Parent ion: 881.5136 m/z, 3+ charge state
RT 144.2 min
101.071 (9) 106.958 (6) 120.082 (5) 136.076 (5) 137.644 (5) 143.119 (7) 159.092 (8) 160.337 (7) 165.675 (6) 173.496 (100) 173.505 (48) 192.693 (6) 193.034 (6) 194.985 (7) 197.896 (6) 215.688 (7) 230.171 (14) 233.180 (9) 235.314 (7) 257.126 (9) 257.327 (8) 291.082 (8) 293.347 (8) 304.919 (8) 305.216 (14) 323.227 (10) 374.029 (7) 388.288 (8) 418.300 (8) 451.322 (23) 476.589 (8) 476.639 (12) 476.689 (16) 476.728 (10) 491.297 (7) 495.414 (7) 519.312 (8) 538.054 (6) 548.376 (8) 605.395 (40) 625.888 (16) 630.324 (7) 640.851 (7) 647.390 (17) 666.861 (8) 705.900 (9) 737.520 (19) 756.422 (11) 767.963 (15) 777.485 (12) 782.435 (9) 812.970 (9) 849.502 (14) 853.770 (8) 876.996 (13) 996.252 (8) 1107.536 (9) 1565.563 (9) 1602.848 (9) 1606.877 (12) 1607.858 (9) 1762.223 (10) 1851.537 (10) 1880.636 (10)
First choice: (+304.21)-K(+304.21)PLTSN(+0.98)C(+57.02)TIQIATPGK(+304.21), probability 90%
Error: -4.0 ppm
Intensity explained: 23%
Bonds covered: 9 of 15
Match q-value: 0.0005
Precursor neutral mass: 2641.519 Da
Order taken from the database: P2-N6, A12-T13, P14-G15
Assigned peaks: y1 = 451.32, y3 = 605.40, y5 = 777.49, b1 = 737.52, b6++ = 625.89, b7++ = 705.90, b8++ = 756.42, b9++ = 812.97, b10++ = 877.00, immonium Q = 101.07, intact tag = 305.22

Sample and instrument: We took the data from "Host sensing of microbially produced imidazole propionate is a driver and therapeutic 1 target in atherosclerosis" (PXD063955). Sample source (organism): Mus musculus. Digestion was done with trypsin. MS/MS on Orbitrap Fusion, fragmentation by HCD.